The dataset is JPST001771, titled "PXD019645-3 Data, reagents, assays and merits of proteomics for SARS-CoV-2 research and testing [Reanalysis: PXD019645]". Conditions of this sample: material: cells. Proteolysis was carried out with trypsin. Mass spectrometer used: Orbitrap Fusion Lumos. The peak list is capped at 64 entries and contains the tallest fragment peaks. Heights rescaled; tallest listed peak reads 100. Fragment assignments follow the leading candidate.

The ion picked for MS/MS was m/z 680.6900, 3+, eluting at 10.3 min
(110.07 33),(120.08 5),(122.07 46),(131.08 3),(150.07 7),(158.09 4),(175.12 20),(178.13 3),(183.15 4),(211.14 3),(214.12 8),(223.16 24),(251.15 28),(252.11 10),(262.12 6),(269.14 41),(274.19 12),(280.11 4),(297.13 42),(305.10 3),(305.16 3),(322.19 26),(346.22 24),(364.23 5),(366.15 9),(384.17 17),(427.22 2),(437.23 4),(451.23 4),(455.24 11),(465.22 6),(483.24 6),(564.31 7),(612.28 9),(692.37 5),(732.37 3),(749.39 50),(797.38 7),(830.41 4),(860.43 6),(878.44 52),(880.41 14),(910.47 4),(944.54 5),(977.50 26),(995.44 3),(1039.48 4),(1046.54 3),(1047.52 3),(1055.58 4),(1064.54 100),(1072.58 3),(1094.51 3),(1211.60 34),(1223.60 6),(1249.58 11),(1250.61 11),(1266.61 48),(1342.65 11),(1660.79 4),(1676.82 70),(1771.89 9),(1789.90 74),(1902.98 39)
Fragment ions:
| m/z | ion |
|---|---|
| 110.07 | immonium H |
| 120.08 | immonium F |
| 158.09 | y1-NH3+ |
| 175.12 | y1+ |
| 223.16 | a2+ |
| 251.15 | b2+ |
| 274.19 | y2+ |
| 346.22 | b3-H2O+ |
| 364.23 | b3+ |
| 427.22 | int PLTD |
| 830.41 | y14-NH3++ |
| 880.41 | y7+ |
| 995.44 | y8+ |
| 1094.51 | y9+ |
| 1250.61 | y10+ |
| 1676.82 | y14+ |
| 1771.89 | y15-H2O+ |
| 1789.90 | y15+ |
| 1902.98 | y16+ |
Possible sequences:
- HLLPLTDRVDSFNEEVR (99%)
Formula: C89H142N26O29; Calculated monoisotopic mass: 2039.0436 Da; Backbone bonds with an ion: 9 of 16; Precursor neutral mass: 2039.048 Da; Order not fixed by the main ion series: P4-D7, S11-E15